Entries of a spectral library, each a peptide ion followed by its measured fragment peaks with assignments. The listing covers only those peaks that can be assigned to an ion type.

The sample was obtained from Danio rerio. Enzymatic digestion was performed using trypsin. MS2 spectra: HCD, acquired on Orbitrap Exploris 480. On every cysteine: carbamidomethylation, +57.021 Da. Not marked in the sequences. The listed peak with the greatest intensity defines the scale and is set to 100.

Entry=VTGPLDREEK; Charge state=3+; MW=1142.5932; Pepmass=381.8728
886.462 | 24% (y7)
789.410 | 56% (y6)
771.402 | 13% (y6-H2O)
740.361 | 11% (int. PLDREE)
676.323 | 47% (y5)
658.315 | 14% (y5-H2O)
611.315 | 10% (int. PLDRE)
561.294 | 21% (y4)
522.771 | 52% (y9++)
472.246 | 100% (y8++)
463.246 | 16% (y8-H2O++)
443.735 | 90% (y7++)
434.731 | 11% (b8++)
276.155 | 27% (y2)
258.144 | 20% (b3)
240.135 | 14% (b3-H2O)
201.124 | 55% (b2)
183.114 | 25% (b2-H2O)
173.129 | 97% (a2)
159.077 | 19% (int. TG)
155.080 | 16% (int. GP)
147.113 | 55% (y1)
141.066 | 16% (int. TG-H2O)
131.082 | 15% (int. TG-CO)
130.086 | 37% (y1-NH3)
129.102 | 94% (y1-H2O)
127.087 | 33% (int. GP-CO)
Confidence: 99%

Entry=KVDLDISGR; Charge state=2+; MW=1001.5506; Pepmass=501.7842
874.464 | 58% (y8)
775.395 | 100% (y7)
660.368 | 30% (y6)
547.284 | 17% (y5)
493.272 | 9% (prec-NH3++)
432.258 | 25% (y4)
344.146 | 3% (int. DLD)
343.198 | 4% (b3)
228.171 | 4% (b2)
211.145 | 5% (b2-NH3)
200.176 | 4% (a2)
175.119 | 8% (y1)
Confidence: 99%

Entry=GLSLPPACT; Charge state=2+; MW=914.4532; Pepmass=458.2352
636.365 | 5% (b7)
618.355 | 4% (b7-H2O)
545.239 | 100% (y5)
527.231 | 8% (y5-H2O)
448.186 | 23% (y4)
426.182 | 13% (int. PPAC)
353.218 | 4% (b4-H2O)
329.128 | 9% (int. PAC)
280.096 | 20% (y2)
266.151 | 19% (int. PPA)
262.088 | 4% (y2-H2O)
258.145 | 27% (b3)
240.135 | 36% (b3-H2O)
171.113 | 35% (b2)
143.118 | 62% (a2)
133.043 | 21% (C(cam) immonium)
120.065 | 24% (y1)
Confidence: 99%

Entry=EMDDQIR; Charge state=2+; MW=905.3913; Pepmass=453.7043
777.357 | 14% (y6)
646.316 | 100% (y5)
629.294 | 12% (y5-NH3)
531.290 | 46% (y4)
416.262 | 29% (y3)
399.236 | 14% (y3-NH3)
288.204 | 21% (y2)
243.080 | 16% (b2-H2O)
233.095 | 17% (a2)
175.119 | 55% (y1)
158.093 | 15% (y1-NH3)
Confidence: 99%